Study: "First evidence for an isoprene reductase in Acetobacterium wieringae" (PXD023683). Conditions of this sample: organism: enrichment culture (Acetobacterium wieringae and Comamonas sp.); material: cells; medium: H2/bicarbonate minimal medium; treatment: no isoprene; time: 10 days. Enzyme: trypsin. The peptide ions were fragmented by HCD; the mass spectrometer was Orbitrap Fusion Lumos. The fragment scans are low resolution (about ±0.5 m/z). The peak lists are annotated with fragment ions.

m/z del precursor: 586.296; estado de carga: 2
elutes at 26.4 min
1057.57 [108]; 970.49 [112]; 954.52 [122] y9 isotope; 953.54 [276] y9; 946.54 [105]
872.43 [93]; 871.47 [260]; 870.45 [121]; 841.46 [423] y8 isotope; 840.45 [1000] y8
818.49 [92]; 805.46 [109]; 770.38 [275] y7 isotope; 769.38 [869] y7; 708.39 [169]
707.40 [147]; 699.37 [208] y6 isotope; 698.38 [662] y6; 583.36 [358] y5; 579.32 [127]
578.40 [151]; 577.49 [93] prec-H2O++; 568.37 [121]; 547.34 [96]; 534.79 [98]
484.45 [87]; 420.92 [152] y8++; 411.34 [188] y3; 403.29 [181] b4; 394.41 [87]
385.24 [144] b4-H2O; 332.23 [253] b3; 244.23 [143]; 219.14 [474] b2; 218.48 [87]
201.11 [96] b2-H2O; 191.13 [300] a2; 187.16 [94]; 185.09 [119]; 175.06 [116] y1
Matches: {"AFIAAN(deam)GDVHR": "99%"}
Calculated monoisotopic mass: 1170.5782 Da
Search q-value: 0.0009